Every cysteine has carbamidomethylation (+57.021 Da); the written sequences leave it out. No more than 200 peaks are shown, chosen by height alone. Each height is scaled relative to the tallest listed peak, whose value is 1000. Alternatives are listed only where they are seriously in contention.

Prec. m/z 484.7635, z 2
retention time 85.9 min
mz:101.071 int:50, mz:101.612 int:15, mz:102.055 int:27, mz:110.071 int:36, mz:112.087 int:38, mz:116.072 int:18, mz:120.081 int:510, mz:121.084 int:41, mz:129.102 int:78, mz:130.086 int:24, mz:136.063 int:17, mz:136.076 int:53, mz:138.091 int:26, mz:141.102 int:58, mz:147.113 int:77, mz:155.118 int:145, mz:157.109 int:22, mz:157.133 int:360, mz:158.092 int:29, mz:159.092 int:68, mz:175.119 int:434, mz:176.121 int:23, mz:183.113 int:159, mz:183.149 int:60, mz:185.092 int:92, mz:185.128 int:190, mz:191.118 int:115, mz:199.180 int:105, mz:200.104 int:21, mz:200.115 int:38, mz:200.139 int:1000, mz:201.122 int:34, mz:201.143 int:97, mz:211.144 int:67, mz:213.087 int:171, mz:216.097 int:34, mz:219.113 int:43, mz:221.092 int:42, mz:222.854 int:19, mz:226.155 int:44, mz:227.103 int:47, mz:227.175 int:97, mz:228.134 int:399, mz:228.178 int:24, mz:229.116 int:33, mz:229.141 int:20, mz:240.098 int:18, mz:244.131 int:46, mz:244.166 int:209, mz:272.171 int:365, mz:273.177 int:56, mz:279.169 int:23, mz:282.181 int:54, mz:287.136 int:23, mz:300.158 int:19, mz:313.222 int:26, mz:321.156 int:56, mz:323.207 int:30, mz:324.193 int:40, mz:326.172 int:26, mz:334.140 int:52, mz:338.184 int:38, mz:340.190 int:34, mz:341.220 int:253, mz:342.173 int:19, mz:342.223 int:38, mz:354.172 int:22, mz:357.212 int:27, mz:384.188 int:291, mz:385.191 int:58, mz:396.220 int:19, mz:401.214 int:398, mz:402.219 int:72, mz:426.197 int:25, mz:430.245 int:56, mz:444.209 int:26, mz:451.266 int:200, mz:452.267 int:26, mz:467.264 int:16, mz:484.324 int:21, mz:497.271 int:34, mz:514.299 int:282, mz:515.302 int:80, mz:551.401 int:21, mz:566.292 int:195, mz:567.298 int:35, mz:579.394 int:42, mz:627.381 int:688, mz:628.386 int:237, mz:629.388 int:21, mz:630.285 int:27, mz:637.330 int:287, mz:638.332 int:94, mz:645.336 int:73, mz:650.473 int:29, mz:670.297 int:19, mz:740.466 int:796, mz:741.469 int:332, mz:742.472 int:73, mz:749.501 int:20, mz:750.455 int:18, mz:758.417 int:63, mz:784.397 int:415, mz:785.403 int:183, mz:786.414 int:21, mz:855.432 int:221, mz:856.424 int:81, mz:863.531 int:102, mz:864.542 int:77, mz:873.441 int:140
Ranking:
#1 LAFADLYR [very high]
Modified residues: none | Calculated monoisotopic mass: 967.5127 Da | Error: -0.3 ppm | Bond coverage: 7 of 7 | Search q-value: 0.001 | Source protein: Glutathione hydrolase proenzyme (ggt, Q1LQ68) | Residues: 304-311 | Precursor neutral mass: 967.512 Da | Order taken from the database: none
What each peak is: y1 at 175.119, y2 at 338.184, y3 at 451.266, y4 at 566.292, y5 at 637.330, y6 at 784.397, y7 at 855.432, b2 at 185.128, y1-18 at 157.109, y1-17 at 158.092, y2-17 at 321.156, y6-17^2+ at 384.188, a2 at 157.133, internal-FAD at 334.140, imm(R-17) at 112.087, imm(F) at 120.081, imm(Y) at 136.076, imm(F) isotope at 121.084, y1 isotope at 176.121, y3 isotope at 452.267, y4 isotope at 567.298, y5 isotope at 638.332, y6 isotope at 785.403
Likely interfering peptide: NLLLIPER, 2+, precursor 484.30. Ions: b2 at 228.134, b3 at 341.220, y3 at 401.214, y4 at 514.299, y5 at 627.381, y6 at 740.466

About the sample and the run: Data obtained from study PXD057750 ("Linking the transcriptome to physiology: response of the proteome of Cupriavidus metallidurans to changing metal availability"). Sample from Cupriavidus metallidurans CH34. The proteins had been digested by trypsin. Instrument: Orbitrap Exploris 480; fragmentation: HCD.